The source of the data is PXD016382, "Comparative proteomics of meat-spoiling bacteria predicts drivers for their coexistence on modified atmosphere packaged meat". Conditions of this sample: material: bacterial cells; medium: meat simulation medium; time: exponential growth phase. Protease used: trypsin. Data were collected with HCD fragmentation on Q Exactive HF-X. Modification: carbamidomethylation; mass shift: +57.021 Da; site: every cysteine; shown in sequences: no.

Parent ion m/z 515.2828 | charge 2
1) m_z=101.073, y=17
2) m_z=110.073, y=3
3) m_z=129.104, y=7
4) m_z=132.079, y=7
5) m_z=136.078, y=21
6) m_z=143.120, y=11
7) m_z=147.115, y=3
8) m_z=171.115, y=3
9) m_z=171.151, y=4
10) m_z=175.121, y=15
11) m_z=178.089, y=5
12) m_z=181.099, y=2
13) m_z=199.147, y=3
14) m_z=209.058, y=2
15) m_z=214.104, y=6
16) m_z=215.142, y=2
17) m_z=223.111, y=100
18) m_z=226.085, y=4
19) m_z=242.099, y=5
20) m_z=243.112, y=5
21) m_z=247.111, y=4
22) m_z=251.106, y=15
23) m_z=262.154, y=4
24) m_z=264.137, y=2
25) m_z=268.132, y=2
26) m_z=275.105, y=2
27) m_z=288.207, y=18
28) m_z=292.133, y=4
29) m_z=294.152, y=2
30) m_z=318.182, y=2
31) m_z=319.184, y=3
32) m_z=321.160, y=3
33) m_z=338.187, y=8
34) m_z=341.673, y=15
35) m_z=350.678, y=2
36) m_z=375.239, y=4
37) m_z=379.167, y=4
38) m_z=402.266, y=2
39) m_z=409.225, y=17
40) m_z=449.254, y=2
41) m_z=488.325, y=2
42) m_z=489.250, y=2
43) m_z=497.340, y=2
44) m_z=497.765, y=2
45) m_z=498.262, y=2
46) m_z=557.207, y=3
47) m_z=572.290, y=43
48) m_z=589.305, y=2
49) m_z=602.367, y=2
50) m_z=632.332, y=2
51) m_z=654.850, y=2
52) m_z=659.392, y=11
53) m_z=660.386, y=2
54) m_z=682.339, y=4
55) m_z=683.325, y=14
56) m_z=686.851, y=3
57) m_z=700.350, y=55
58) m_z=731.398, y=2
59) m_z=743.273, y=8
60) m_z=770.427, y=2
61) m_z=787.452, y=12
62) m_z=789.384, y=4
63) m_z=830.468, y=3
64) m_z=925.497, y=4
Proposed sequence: NQQGNILSR (prob. 90%)
Bond coverage: 7 of 8 | Residues the ladder does not order: N1-Q2
Annotation:
175.121 → y1
262.154 → y2
375.239 → y3
488.325 → y4
602.367 → y5
659.392 → y6
787.452 → y7
243.112 → b2
770.427 → y7-NH3
449.254 → y8-H2O 2+
226.085 → b2-NH3
101.073 → imm Q